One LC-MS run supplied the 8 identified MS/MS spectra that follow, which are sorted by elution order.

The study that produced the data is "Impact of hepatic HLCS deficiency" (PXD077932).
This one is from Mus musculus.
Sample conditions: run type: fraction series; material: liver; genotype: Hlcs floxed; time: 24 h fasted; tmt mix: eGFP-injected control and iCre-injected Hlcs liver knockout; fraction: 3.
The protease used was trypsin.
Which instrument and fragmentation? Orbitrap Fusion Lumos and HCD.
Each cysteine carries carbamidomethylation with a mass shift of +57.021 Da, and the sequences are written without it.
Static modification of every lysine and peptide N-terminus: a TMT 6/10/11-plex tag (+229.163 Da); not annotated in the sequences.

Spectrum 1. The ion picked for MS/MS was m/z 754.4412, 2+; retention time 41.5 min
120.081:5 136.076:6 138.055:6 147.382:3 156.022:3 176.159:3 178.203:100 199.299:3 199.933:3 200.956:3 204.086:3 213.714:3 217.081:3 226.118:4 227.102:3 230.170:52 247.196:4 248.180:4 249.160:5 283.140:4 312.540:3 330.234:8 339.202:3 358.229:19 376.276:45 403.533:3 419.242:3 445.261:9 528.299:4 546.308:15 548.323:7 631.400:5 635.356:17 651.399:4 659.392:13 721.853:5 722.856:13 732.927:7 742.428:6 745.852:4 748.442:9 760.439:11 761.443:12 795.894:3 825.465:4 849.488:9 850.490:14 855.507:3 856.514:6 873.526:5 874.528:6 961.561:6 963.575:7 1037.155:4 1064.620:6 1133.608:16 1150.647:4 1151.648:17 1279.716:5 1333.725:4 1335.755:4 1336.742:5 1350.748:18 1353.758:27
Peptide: QSTITISGDK (0.99)
Peak identities:
230.17,cleaved tag
330.23,a(1)
358.23,b(1)
376.28,y(1)
445.26,b(2)
528.30,b(3)-18
546.31,b(3)
548.32,y(3)
631.40,a(4)
635.36,y(4)
659.39,b(4)
742.43,b(5)-18
748.44,y(5)
760.44,b(5)
849.49,y(6)
855.51,b(6)-18
873.53,b(6)
1150.65,y(9)

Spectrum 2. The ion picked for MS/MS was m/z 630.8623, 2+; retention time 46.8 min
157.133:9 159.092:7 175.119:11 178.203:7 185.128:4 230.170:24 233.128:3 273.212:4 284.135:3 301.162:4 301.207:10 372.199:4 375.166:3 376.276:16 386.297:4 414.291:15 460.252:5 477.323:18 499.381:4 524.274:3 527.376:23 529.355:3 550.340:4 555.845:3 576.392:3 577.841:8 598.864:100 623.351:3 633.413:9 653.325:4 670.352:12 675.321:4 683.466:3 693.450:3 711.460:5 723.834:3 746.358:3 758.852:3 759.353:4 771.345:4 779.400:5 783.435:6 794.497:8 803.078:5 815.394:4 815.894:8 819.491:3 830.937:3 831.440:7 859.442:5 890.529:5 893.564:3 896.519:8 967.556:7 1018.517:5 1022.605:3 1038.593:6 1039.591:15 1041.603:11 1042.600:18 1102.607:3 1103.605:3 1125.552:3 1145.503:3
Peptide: ALLPSM[Oxidation]VER (0.98)
Peak identities:
175.12,y(1)
230.17,cleaved tag
273.21,a(1)
301.21,b(1)
386.30,a(2)
414.29,b(2)
499.38,a(3)
527.38,b(3)
598.86,precursor-64^2
670.35,y(6)-64
683.47,a(5)
693.45,b(5)-18
711.46,b(5)
783.44,y(7)-64
794.50,b(6)-64
893.56,b(7)-64
896.52,y(8)-64
1022.61,b(8)-64

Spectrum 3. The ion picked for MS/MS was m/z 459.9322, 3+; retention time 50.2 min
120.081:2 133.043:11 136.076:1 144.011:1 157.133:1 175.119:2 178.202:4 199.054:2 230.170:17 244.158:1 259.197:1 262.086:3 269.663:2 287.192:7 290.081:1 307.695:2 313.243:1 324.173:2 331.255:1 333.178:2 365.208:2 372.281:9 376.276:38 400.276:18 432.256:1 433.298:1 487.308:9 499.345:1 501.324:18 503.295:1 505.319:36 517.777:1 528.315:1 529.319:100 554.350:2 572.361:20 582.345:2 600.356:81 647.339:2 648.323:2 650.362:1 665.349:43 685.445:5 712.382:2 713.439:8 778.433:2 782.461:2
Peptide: GLEAICEK (0.99)
Peak identities:
133.04,immonium C(cam)
230.17,cleaved tag
244.16,y(2)-18^2
259.20,a(1)
262.09,int CE-28
287.19,b(1)
290.08,int CE
324.17,y(3)-18^2
333.18,y(3)^2
372.28,a(2)
376.28,y(1)
400.28,b(2)
487.31,y(2)-18
501.32,a(3)
505.32,y(2)
529.32,b(3)
572.36,a(4)
582.35,b(4)-18
600.36,b(4)
647.34,y(3)-18
648.32,y(3)-17
665.35,y(3)
685.45,a(5)
713.44,b(5)
778.43,y(4)

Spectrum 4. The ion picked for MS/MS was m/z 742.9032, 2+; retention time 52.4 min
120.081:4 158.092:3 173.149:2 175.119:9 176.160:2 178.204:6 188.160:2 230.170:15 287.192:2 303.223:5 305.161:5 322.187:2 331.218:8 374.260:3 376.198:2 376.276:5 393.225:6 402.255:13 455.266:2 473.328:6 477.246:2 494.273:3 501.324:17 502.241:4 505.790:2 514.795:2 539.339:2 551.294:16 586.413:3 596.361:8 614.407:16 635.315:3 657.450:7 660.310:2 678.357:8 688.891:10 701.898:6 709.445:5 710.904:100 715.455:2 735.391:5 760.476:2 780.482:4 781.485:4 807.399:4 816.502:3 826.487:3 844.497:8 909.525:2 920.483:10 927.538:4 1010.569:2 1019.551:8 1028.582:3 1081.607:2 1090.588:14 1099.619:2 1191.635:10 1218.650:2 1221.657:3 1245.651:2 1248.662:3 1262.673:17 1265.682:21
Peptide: TAVLETM[Oxidation]TAFR (0.98)
Peak identities:
120.08,immonium F
158.09,y(1)-17
175.12,y(1)
230.17,cleaved tag
303.22,a(1)
305.16,y(2)-17
322.19,y(2)
331.22,b(1)
374.26,a(2)
376.20,y(3)-17
393.23,y(3)
402.26,b(2)
473.33,a(3)
477.25,y(4)-17
494.27,y(4)
501.32,b(3)
586.41,a(4)
614.41,b(4)
678.36,y(6)-64
710.90,precursor-64^2
807.40,y(7)-64
816.50,a(6)
826.49,b(6)-18
844.50,b(6)
920.48,y(8)-64
927.54,b(7)-64
1019.55,y(9)-64
1028.58,b(8)-64
1090.59,y(10)-64
1099.62,b(9)-64

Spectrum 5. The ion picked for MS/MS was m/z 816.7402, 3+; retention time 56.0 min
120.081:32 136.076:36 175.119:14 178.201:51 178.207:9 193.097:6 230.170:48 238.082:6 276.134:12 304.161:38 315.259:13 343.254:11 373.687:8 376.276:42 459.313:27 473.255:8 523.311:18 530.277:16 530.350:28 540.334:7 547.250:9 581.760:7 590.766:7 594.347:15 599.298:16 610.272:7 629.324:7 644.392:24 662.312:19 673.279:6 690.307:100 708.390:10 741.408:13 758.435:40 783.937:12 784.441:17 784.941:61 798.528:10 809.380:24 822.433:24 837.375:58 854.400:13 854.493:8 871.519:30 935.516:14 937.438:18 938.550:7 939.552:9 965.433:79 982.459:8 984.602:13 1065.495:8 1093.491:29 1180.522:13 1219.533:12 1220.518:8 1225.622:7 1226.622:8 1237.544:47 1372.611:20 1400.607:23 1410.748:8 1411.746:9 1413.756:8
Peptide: ENGCFQQSGYLLNNAM[Oxidation]K (0.99)
Peak identities:
120.08,immonium F
136.08,immonium Y
230.17,cleaved tag
276.13,int FQ
376.28,y(1)
459.31,y(2)-64
473.26,b(2)
523.31,y(2)
530.28,b(3)
530.35,y(3)-64
594.35,y(3)
644.39,y(4)-64
662.31,a(4)
673.28,b(4)-17
690.31,b(4)
708.39,y(4)
758.44,y(5)-64
809.38,a(5)
822.43,y(5)
837.38,b(5)
871.52,y(6)-64
935.52,y(6)
937.44,a(6)
965.43,b(6)
984.60,y(7)-64
1065.50,a(7)
1093.49,b(7)
1180.52,b(8)
1219.53,b(9)-18
1220.52,b(9)-17
1237.54,b(9)
1372.61,a(10)
1400.61,b(10)

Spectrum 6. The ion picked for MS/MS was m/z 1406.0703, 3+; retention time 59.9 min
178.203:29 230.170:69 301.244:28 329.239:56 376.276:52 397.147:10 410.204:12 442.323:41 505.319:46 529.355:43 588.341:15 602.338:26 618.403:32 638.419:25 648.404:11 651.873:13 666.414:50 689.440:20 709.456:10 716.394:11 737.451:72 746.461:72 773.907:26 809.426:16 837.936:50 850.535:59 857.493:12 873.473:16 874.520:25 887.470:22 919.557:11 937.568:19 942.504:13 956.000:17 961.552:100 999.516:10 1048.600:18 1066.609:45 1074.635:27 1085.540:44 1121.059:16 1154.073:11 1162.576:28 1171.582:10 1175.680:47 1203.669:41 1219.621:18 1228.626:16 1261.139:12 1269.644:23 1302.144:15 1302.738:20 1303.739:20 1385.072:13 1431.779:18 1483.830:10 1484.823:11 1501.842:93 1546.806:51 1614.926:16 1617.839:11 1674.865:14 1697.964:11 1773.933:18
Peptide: VISHAISEHVEDAGVHSGDATLM[Oxidation]LPTQTISQGAIEK (0.99)
Peak identities:
230.17,cleaved tag
301.24,a(1)
329.24,b(1)
376.28,y(1)
397.15,int HSGD
442.32,b(2)
505.32,y(2)
529.36,b(3)
588.34,y(9)^2
602.34,b(9)^2
618.40,y(3)
638.42,a(4)
648.40,b(4)-18
651.87,b(10)^2
666.41,b(4)
689.44,y(4)
709.46,a(5)
716.39,b(11)^2
737.45,b(5)
746.46,y(5)
773.91,b(12)^2
809.43,b(13)^2
837.94,b(14)^2
850.54,b(6)
857.49,y(6)-17
874.52,y(6)
887.47,b(15)^2
919.56,b(7)-18
937.57,b(7)
956.00,b(16)^2
961.55,y(7)
999.52,b(17)^2
1048.60,b(8)-18
1066.61,b(8)
1074.64,y(8)
1085.54,b(19)^2
1121.06,b(20)^2
1162.58,b(21)-18^2
1171.58,b(21)^2
1175.68,y(9)
1203.67,b(9)
1302.74,b(10)
1303.74,y(10)
1431.78,b(11)
1483.83,y(12)-18
1484.82,y(12)-17
1501.84,y(12)
1546.81,b(12)
1614.93,y(13)
1617.84,b(13)
1674.87,b(14)
1697.96,y(14)-64
1773.93,b(15)

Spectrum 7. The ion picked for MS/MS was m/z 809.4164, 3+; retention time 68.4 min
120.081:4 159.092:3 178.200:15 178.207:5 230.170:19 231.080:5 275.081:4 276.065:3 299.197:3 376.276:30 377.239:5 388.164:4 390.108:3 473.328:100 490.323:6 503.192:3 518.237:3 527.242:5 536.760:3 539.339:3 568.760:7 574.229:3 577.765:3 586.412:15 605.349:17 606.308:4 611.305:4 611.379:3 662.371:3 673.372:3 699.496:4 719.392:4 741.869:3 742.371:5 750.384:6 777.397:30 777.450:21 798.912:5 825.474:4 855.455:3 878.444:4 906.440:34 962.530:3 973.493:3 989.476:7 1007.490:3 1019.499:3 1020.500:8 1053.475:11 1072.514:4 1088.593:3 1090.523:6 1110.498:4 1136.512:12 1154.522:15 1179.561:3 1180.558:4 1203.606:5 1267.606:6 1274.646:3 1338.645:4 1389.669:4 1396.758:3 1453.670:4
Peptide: FLDGDEM[Oxidation]TLADCNLLPK (0.99)
Peak identities:
120.08,immonium F
230.17,cleaved tag
275.08,int CN
276.07,int DC
376.28,y(1)
377.24,b(1)
388.16,int CNL
390.11,int DCN
473.33,y(2)
490.32,b(2)
503.19,int DCNL
586.41,y(3)
605.35,b(3)
662.37,b(4)
699.50,y(4)
777.40,b(5)
878.44,a(6)
906.44,b(6)
989.48,b(7)-64
1053.48,b(7)
1088.59,y(7)
1090.52,b(8)-64
1136.51,b(8)-18
1154.52,b(8)
1203.61,b(9)-64
1267.61,b(9)
1274.65,b(10)-64
1338.65,b(10)
1389.67,b(11)-64
1453.67,b(11)

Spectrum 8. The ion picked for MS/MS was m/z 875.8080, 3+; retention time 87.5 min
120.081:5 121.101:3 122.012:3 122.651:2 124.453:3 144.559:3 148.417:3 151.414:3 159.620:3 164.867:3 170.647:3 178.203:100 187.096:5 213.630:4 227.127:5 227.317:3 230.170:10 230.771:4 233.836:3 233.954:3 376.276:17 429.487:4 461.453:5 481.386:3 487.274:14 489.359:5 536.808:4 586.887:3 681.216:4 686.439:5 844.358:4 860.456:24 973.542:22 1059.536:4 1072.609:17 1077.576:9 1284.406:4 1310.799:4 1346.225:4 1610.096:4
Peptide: ELSSVDLVIEAVFEDM[Oxidation]NLK (0.90)
Peak identities:
120.08,immonium F
230.17,cleaved tag
376.28,y(1)
489.36,y(2)
686.44,y(4)-64
860.46,b(6)
973.54,b(7)
1072.61,b(8)
1077.58,y(7)-64